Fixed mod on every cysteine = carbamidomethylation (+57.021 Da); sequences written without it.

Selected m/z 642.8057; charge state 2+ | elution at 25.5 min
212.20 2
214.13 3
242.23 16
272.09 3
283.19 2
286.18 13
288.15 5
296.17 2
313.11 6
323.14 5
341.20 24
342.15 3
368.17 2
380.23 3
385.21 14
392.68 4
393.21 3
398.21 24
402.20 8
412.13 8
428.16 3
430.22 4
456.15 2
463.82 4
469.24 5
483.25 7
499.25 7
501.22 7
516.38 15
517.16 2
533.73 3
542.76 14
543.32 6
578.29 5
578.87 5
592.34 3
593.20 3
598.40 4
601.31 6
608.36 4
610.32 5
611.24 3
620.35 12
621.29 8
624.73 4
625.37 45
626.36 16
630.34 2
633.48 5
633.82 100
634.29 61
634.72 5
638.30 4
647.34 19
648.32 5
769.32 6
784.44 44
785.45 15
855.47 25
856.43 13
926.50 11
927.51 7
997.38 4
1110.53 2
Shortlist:
  EASAAAHMNNLR - almost certain
Calculated mass: 1283.6041 Da
Intensity explained: 57%
Bond coverage: 9 of 11
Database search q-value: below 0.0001
Protein match: Major facilitator superfamily (MFS) profile domain-containing protein (AB1Y20_015882, A0AB34K1R0)
Organism: Prymnesium parvum
Observed mass: 1283.597 Da
Residues whose order the peaks leave open: S3-A4
Annotation: {"prec-H2O++": 633.82, "y6": 784.44, "y7": 855.47, "b4-H2O": 341.20, "y5": 647.34, "y6 iso1": 785.45, "y4": 516.38, "y10++": 542.76, "y3-NH3 or b8++": 385.21, "y7 iso1": 856.43, "b7-H2O": 620.35, "y8": 926.50, "b5-H2O": 412.13, "y3 or a5": 402.20, "b6": 501.22, "y8 iso1": 927.51, "b6-H2O": 483.25, "b8": 769.32, "a7": 610.32, "y11++": 578.29, "y5 iso1": 648.32, "y8++": 463.82, "b10": 997.38, "b7": 638.30, "y6++": 392.68, "b5": 430.22, "b11": 1110.53, "y5-NH3": 630.34}

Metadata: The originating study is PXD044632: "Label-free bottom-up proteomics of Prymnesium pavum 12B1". The sample comes from Prymnesium parvum. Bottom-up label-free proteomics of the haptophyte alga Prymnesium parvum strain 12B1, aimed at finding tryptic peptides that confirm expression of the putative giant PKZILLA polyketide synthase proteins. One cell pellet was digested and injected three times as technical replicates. Sample conditions: strain: 12B1; material: lyophilized cell pellet; extract: tryptic peptides (urea/SDS lysate). The protease here was trypsin. Mass spectrometer: Orbitrap Fusion. Fragmentation method: CID. Fragments were measured at unit resolution, so match them within 0.5 m/z.